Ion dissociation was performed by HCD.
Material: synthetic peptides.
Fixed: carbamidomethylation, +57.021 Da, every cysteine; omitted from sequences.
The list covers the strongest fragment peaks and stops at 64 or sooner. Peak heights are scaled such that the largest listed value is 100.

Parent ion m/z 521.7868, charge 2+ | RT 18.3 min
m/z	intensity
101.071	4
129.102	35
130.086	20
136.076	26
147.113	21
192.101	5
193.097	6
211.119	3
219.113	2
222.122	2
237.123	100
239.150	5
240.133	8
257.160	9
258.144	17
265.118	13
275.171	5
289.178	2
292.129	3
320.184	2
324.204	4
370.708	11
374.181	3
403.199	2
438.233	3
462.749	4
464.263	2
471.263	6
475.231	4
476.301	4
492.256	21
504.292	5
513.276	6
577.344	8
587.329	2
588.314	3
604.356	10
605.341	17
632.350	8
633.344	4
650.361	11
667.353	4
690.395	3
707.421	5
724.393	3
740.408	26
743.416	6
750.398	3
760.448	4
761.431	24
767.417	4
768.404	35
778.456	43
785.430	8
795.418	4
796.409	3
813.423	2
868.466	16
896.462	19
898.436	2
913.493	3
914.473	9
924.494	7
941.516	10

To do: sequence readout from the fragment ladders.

The neutral mass is 1041.559 Da for the 2+ precursor at m/z 521.7868.

y series, read from the C-terminus, starting from water plus a proton (19.018):
y1 147.113: +128.095 = K
y2 275.171: +128.058 = Q
y3 438.233: +163.062 = Y
y5 707.421: +269.188 = possibly L/I + R
y6 778.456: +71.035 = A
y7 941.516: +163.060 = Y
MH+ minus the last y ion: 101.05 = T

We read the b series from the N-terminus, starting from a proton (1.007):
b2 265.118: +264.111 = possibly T + Y
b4 492.256: +227.138 = possibly A + R, or L/I + N, or Q + V
b5 605.341: +113.085 = L/I
b6 768.404: +163.063 = Y
b7 896.462: +128.058 = Q
Spacing between the final b ion and MH+ minus water: 128.09 = K

Between the cleavages of b 492.256 and y 707.421, by the precursor mass: 156.10 = R

The assignment is TYARLYQK, and calculation gives its mass as 1041.561 Da. The ladders do not distinguish L from I.

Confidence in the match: 0.99
Peak labels:
147.113	y1 +K
275.171	y2 +Q
438.233	y3 +Y
707.421	y5 +RL
778.456	y6 +A
941.516	y7 +Y
471.263	y7 2+
265.118	b2 +TY
492.256	b4 +AR
605.341	b5 +L
768.404	b6 +Y
896.462	b7 +Q
129.102	y1-H2O
130.086	y1-NH3
257.160	y2-H2O
258.144	y2-NH3
690.395	y5-NH3
761.431	y6-NH3
924.494	y7-NH3
462.749	y7-NH3 2+
475.231	b4-NH3
587.329	b5-H2O
588.314	b5-NH3
750.398	b6-H2O
237.123	a2
464.263	a4
577.344	a5
740.408	a6
868.466	a7
513.276	prec-NH3 2+
292.129	int YQ
504.292	int YARL
101.071	immonium Q
136.076	immonium Y